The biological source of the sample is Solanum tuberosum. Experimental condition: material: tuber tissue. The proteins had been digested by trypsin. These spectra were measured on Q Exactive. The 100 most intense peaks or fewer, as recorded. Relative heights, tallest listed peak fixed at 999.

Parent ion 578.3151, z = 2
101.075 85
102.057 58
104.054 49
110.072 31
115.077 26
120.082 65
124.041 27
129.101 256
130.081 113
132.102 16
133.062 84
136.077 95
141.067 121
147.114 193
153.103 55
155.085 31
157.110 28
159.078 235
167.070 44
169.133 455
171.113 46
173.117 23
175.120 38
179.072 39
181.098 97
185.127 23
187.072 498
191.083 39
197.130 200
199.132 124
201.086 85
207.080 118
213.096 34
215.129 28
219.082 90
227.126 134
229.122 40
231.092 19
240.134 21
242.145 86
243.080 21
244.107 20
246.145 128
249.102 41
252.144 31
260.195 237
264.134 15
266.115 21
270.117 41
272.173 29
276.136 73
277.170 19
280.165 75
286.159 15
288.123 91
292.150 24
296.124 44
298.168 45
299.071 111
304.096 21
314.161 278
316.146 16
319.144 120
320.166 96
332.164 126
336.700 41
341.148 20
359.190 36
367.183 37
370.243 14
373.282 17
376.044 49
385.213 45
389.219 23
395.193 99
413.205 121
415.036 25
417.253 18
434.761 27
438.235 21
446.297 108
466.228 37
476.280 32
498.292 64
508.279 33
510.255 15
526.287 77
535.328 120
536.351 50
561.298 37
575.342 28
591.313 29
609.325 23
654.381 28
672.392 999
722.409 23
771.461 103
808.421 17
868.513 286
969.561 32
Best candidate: GETPVPESVLK
Match confidence: 99%
Alternative assignments: none found
Mods: none | Molecular formula: C51H86N12O18 | Mass error: -2.3 ppm | Matched intensity: 42% | Bond coverage: 8 of 10 | Neutral mass: 1154.616 Da
Annotation:
ion	m/z
y1	147.114
y2	260.195
y4	446.297
y5	575.342
y6	672.392
y6++	336.700
y7	771.461
y8	868.513
y8++	434.761
y9	969.561
b2	187.072
b3	288.123
y1-H2O	129.101
y6-H2O	654.381
y9-H2O++	476.280
b5-H2O	466.228
a2	159.078
int. VPES	413.205
int. PVPES	510.255
int. PESVL	526.287
int. PVPESV	609.325
immonium E	102.057